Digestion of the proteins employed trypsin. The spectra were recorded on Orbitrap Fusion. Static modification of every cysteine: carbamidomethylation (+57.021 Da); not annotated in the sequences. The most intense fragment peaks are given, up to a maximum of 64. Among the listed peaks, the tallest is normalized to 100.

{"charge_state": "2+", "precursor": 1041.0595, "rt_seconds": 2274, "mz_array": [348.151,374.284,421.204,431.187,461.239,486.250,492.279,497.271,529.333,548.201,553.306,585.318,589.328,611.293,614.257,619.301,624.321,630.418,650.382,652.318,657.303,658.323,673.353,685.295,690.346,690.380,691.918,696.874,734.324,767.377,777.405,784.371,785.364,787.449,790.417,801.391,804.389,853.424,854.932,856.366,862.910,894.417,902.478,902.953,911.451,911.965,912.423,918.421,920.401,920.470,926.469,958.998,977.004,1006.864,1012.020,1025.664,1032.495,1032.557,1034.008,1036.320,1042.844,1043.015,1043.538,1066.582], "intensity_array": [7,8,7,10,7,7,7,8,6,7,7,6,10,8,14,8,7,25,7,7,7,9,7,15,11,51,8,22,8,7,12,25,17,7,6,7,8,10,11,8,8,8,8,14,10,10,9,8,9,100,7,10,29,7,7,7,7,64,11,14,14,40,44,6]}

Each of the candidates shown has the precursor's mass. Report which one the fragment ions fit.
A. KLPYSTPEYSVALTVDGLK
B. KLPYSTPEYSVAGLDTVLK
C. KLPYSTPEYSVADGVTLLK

C = KLPYSTPEYSVADGVTLLK. The counts of b and y ions that match are 7 for A, 7 for B and 10 for C.

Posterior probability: 99%
Identified fragments: 920.470 (y17++) | 1032.557 (precursor-NH3++) | 690.380 (b6) | 977.004 (y18++) | 630.418 (y6) | 902.953 (b17-NH3++) | 854.932 (b16++) | 589.328 (b5) | 911.451 (b17++) | 911.965 (y17-NH3++) | 958.998 (b18-H2O++) | 804.389 (b15++) | 902.478 (b17-H2O++) | 461.239 (LPYS internal) | 787.449 (b7) | 421.204 (YSVA internal) | 673.353 (b6-NH3) | 624.321 (b11-H2O++) | 790.417 (y15++)